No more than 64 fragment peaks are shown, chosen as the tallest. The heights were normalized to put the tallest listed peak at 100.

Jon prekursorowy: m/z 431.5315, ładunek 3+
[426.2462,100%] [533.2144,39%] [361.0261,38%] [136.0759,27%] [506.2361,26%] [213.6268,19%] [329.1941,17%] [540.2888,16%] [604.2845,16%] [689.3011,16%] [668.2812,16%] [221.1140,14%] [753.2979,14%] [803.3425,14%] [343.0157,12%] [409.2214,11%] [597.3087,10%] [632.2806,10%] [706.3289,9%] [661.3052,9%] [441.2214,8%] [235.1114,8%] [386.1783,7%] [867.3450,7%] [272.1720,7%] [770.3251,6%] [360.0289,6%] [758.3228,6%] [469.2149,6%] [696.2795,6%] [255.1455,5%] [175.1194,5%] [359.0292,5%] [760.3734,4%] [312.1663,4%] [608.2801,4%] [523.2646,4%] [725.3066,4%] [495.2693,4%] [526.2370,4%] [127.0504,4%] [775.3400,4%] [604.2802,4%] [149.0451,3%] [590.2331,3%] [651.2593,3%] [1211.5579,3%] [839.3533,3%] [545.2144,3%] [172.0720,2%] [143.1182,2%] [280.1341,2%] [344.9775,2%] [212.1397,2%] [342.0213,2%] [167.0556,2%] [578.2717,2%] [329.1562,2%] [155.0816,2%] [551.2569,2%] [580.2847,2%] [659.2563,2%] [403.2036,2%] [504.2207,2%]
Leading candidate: GRDGM[+15.9949]YGNPGPR
ID confidence: 0.99
Formula: C52H81N19O18S | Calculated monoisotopic mass: 1291.5728 Da | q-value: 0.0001 | Source protein: Collagen alpha-1(IV) chain (LOC113501210, A0A7E5WBL6) | Protein's organism: Trichoplusia ni | Observed mass: 1291.573 Da | Order taken from the database: G1-D3
Fragment ions: y1 = 175.1194, y2 = 272.1720, y3 = 329.1941, y4 = 426.2462, y4²⁺ = 213.6268, y5 = 540.2888, y6 = 597.3087, y7 = 760.3734, b3 = 329.1562, b4 = 386.1783, b5 = 533.2144, b6 = 696.2795, b7 = 753.2979, b8 = 867.3450, y2-NH3 = 255.1455, y3-NH3 = 312.1663, y4-NH3 = 409.2214, y5-NH3 = 523.2646, y6-NH3 = 580.2847, b5-CH4SO = 469.2149, b6-CH4SO = 632.2806, b7-CH4SO = 689.3011, b8-CH4SO = 803.3425, a6 = 668.2812, a7 = 725.3066, internal PG = 155.0816, internal GN = 172.0720, imm Y = 136.0759

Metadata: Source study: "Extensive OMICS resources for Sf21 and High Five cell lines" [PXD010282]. Organisms in this study: Spodoptera frugiperda and Trichoplusia ni. Recorded for this sample: strain: High Five; material: cells; extract: tryptic peptides, high pH reversed-phase prefractionated; method: MaxQuant Andromeda peak list, HCD FTMS. The peptides result from digestion with trypsin. Multiply charged fragments may be listed at their singly charged m/z, since the data were charge-deconvoluted.